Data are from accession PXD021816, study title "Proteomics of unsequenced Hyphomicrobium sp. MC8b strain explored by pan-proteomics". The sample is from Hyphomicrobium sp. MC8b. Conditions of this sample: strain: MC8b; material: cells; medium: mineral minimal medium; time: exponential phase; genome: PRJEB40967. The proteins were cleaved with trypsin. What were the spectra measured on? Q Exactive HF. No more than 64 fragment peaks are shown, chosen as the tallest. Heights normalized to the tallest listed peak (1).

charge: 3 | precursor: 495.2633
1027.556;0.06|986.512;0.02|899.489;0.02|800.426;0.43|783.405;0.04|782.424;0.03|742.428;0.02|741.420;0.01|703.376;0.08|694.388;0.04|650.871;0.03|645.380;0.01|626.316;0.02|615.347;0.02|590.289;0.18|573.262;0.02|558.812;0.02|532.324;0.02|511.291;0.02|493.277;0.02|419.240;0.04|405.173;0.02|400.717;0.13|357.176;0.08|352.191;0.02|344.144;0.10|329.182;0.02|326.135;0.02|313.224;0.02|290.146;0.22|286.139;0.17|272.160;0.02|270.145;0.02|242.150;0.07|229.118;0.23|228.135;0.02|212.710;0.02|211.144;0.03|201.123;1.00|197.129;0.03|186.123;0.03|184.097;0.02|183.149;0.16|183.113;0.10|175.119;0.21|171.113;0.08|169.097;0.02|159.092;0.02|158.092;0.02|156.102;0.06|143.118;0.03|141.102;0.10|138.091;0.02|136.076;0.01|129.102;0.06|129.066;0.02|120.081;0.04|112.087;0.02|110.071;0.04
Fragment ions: [(175.119, "y1 +R"), (290.146, "y2 +D"), (405.173, "y3 +D"), (590.289, "y5 +GK"), (899.489, "y8 +LPV"), (1027.556, "y10 +GA"), (229.118, "b2 +DL"), (344.144, "b3 +D"), (158.092, "y1-NH3"), (573.262, "y5-NH3"), (326.135, "b3-H2O"), (201.123, "a2"), (129.066, "GA internal"), (143.118, "IG-CO internal"), (171.113, "IG internal"), (183.149, "LP-CO internal"), (186.123, "GK internal"), (197.129, "PV internal"), (211.144, "LP internal"), (242.150, "IGA internal"), (286.139, "DIG internal"), (357.176, "DIGA internal"), (112.087, "imm R-NH3")]
First choice: DLDIGALPVGKDDR (secure)
Modifications: none
Calculated monoisotopic mass: 1482.7678 Da
Cleavages seen: 8 of 13
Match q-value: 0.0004
Protein: CBS domain-containing protein (HYPDE_23258, N0B0B0)
Protein positions: 29-42
Neutral mass: 1482.768 Da